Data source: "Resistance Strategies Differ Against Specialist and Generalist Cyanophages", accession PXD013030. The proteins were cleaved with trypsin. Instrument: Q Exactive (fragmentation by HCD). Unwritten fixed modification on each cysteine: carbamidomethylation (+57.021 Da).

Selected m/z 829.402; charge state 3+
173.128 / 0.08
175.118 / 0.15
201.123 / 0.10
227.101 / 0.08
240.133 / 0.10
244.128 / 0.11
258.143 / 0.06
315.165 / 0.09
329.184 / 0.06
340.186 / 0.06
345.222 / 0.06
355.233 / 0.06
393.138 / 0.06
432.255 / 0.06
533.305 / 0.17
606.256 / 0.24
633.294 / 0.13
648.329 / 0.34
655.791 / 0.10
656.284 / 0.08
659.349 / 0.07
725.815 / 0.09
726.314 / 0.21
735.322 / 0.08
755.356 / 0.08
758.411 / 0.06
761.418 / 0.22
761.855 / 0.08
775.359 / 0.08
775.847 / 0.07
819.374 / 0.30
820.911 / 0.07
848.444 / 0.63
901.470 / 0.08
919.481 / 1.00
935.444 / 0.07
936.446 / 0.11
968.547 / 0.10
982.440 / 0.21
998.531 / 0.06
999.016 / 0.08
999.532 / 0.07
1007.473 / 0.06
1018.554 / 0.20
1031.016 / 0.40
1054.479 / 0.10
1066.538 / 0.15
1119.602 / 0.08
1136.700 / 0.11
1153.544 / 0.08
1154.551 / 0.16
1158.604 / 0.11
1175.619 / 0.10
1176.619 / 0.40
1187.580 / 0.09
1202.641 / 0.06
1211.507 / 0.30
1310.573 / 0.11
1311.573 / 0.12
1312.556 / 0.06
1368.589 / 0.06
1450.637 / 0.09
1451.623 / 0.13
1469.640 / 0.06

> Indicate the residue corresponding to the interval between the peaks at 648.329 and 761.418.
It works out to 113.089, which fits leucine or isoleucine (L/I) (residue mass 113.084).

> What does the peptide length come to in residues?
A total of 22 residues.

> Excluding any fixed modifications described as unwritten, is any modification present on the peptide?
No, none.

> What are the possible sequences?
RPESYWYNDVGTVASIDTSGIR
Conf.: near certain, 99%
Alternative assignments: nothing close

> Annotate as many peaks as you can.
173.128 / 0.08 internal TV-CO
175.118 / 0.15 y1
201.123 / 0.10 internal TV
227.101 / 0.08 internal PE
240.133 / 0.10 internal VGT-H2O
244.128 / 0.11 unknown
258.143 / 0.06 internal VGT
315.165 / 0.09 unknown
329.184 / 0.06 unknown
340.186 / 0.06 unknown
345.222 / 0.06 y3
355.233 / 0.06 unknown
393.138 / 0.06 internal YND
432.255 / 0.06 y4
533.305 / 0.17 y5
606.256 / 0.24 b9++
633.294 / 0.13 b5
648.329 / 0.34 y6
655.791 / 0.10 b10++
656.284 / 0.08 unknown
659.349 / 0.07 unknown
725.815 / 0.09 b12-H2O++
726.314 / 0.21 b12-NH3++
735.322 / 0.08 unknown
755.356 / 0.08 unknown
758.411 / 0.06 unknown
761.418 / 0.22 y7
761.855 / 0.08 unknown
775.359 / 0.08 b13-H2O++
775.847 / 0.07 b13-NH3++
819.374 / 0.30 b6
820.911 / 0.07 unknown
848.444 / 0.63 y8
901.470 / 0.08 y9-H2O
919.481 / 1.00 y9
935.444 / 0.07 unknown
936.446 / 0.11 unknown
968.547 / 0.10 unknown
982.440 / 0.21 b7
998.531 / 0.06 unknown
999.016 / 0.08 unknown
999.532 / 0.07 unknown
1007.473 / 0.06 unknown
1018.554 / 0.20 y10
1031.016 / 0.40 unknown
1054.479 / 0.10 unknown
1066.538 / 0.15 unknown
1119.602 / 0.08 y11
1136.700 / 0.11 unknown
1153.544 / 0.08 unknown
1154.551 / 0.16 unknown
1158.604 / 0.11 y12-H2O
1175.619 / 0.10 unknown
1176.619 / 0.40 y12
1187.580 / 0.09 unknown
1202.641 / 0.06 unknown
1211.507 / 0.30 b9
1310.573 / 0.11 b10
1311.573 / 0.12 b10 13C
1312.556 / 0.06 unknown
1368.589 / 0.06 unknown
1450.637 / 0.09 b12-H2O
1451.623 / 0.13 b12-NH3
1469.640 / 0.06 unknown

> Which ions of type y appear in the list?
y1, y3, y4, y5, y6, y7, y8, y9, y10, y11 and y12.

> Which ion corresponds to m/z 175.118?
The peak at m/z 175.118 belongs to y1, i.e. the last residue (R), charge 1+.